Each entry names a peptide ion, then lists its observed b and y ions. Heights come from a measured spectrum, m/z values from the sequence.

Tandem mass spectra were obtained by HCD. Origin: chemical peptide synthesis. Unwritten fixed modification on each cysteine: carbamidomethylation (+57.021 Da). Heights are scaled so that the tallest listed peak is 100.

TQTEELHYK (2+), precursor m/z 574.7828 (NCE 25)
147.113	4	y1
230.114	50	b2
310.176	11	y2
331.161	5	b3
447.235	7	y3
460.230	3	y7++
524.259	6	y8++
560.319	5	y4
589.246	2	b5
689.362	9	y5
702.330	1	b6
818.404	17	y6
839.389	5	b7
919.452	100	y7
1002.453	3	b8

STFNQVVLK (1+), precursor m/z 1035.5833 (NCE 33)
147.113	12	y1
189.087	11	b2
260.197	19	y2
336.155	11	b3
359.265	40	y3
450.198	46	b4
458.334	37	y4
578.257	100	b5
586.392	14	y5
677.325	79	b6
700.435	17	y6
776.394	24	b7
847.504	9	y7
889.478	6	b8
948.551	3	y8

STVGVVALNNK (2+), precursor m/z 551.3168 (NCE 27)
147.113	2	y1
189.087	45	b2
261.156	9	y2
288.155	6	b3
329.698	2	y6++
345.177	37	b4
375.199	25	y3
379.232	4	y7++
444.245	19	b5
457.277	21	y9++
488.283	27	y4
507.801	1	y10++
543.314	4	b6
559.320	61	y5
614.351	2	b7
658.388	100	y6
757.457	19	y7
814.478	97	y8
913.547	29	y9

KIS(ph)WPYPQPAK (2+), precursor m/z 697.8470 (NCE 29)
147.113	30	y1
218.150	6	y2
242.186	27	b2
315.203	100	y3
540.314	52	y5
703.377	11	y6
800.430	93	y7
855.380	14	b6
986.509	43	y8
1080.491	18	b8
1153.508	15	y9

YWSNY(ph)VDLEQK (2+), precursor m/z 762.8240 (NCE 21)
147.113	4	y1
275.171	8	y2
350.150	58	b2
404.214	8	y3
437.182	8	b3
517.298	6	y4
551.225	1	b4
588.253	12	y9++
632.325	11	y5
681.292	25	y10++
731.393	14	y6
794.255	8	b5
893.323	3	b6
974.423	8	y7
1008.350	4	b7
1088.466	16	y8
1121.434	3	b8
1175.498	100	y9
1250.477	3	b9

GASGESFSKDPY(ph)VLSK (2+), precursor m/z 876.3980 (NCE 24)
147.113	12	y1
234.145	31	y2
347.229	23	y3
402.162	6	b5
446.297	8	y4
489.194	5	b6
636.262	8	b7
653.753	8	b12++
675.821	23	y11++
703.287	12	b13++
723.294	8	b8
740.342	3	y12++
759.829	5	b14++
768.853	14	y13++
786.380	100	y6
803.345	7	b15++
812.369	33	y14++
847.887	2	y15++
851.389	13	b9
901.407	36	y7
966.416	94	b10
1029.502	10	y8
1116.534	20	y9
1263.602	9	y10
1306.499	7	b12
1350.634	12	y11
1405.567	13	b13
1518.651	20	b14
1605.683	8	b15